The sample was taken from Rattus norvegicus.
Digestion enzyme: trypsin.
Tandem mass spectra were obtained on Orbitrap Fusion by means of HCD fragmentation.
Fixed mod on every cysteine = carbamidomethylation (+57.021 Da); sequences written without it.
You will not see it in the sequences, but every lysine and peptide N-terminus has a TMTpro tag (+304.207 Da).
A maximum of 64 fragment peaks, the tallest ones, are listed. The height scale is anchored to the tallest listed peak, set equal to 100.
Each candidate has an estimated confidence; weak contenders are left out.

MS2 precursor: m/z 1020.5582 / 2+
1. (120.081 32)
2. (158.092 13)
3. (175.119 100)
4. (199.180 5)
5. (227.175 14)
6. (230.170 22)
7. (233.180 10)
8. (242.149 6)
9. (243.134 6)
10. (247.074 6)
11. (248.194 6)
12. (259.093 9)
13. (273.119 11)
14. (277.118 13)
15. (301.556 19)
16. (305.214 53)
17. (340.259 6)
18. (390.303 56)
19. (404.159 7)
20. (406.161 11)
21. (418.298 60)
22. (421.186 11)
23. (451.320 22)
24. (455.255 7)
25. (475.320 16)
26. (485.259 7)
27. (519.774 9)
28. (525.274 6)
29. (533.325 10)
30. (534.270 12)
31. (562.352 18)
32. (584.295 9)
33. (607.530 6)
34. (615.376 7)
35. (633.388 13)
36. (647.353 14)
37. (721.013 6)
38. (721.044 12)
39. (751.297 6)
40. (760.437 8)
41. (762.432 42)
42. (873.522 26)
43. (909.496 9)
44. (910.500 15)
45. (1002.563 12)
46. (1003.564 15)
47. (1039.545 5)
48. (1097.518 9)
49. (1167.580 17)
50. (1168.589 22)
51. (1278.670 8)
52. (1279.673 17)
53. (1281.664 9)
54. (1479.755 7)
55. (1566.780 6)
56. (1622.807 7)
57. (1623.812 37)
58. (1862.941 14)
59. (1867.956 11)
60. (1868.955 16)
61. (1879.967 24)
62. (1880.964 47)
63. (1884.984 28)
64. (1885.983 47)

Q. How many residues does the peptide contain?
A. The peptide is 15 residues long.

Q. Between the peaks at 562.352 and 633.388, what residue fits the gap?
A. Taking the difference yields 71.036, in agreement with alanine (A), residue mass 71.037.

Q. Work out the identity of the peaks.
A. 175.119 [y1 +R], 421.186 [y3 +MD], 534.270 [y4 +L], 647.353 [y5 +L], 760.437 [y6 +L], 873.522 [y7 +L], 1002.563 [y8 +E], 1278.670 [y10 +FE], 1622.807 [y14], 418.298 [b1 +I], 475.320 [b2 +G], 562.352 [b3 +S], 633.388 [b4 +A], 762.432 [b5 +E], 909.496 [b6 +F], 1167.580 [b8 +EE], 158.092 [y1-17], 273.119 [y2-17], 404.159 [y3-17], 615.376 [b4-18], 390.303 [a1], 199.180 [int. LL-28], 227.175 [int. LL], 243.134 [int. EL], 247.074 [int. MD], 259.093 [int. EE], 277.118 [int. EF], 340.259 [int. LLL], 406.161 [int. EFE], 485.259 [int. EELL], 120.081 [immonium F], 305.214 [cleaved tag], 1168.589 [b8 isotope]

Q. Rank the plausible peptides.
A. IGSAEFEELLLLMDR
Confidence: 0.99

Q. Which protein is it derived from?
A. G protein-coupled receptor associated sorting protein 2 (Gprasp2, D4A542), residues 593 to 607.

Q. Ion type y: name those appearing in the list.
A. y1, y3, y4, y5, y6, y7, y8, y10 and y14.